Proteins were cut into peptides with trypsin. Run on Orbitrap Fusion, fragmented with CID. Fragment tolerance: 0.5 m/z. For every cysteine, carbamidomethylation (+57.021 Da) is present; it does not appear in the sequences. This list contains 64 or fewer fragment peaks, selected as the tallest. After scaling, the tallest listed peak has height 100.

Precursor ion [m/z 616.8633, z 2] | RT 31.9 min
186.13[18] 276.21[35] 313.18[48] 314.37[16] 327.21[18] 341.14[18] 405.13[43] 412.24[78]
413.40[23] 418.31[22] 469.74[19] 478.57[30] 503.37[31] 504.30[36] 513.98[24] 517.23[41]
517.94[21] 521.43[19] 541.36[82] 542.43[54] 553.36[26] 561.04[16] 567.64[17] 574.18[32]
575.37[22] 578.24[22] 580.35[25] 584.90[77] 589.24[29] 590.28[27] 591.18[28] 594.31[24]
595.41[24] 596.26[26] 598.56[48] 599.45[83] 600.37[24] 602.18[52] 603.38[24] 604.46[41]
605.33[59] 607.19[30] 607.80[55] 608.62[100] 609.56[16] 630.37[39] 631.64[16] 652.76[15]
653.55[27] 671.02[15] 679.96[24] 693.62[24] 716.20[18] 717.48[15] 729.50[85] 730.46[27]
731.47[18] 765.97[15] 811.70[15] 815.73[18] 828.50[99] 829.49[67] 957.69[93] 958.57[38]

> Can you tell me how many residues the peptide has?
It has 11 residues.

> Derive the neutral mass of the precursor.
Subtract 1.00728 from the m/z and multiply the result by 2: 1231.712 Da.

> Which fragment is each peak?
ion	m/z
y4	418.31
y5	517.23
y6	630.37
y7	729.50
y8	828.50
y9	957.69
b3	405.13
b4	504.30
y2 or b2	276.21
parent-H2O++	607.80
y7 iso1	730.46
y8 iso1	829.49
y9 iso1	958.57

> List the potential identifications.
1. M(+15.99)KEVVIVAATR (secure)

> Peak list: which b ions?
b3 and b4.

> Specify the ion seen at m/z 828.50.
The ion y8 accounts for m/z 828.50: the last 8 residues (VVIVAATR), charge 1+.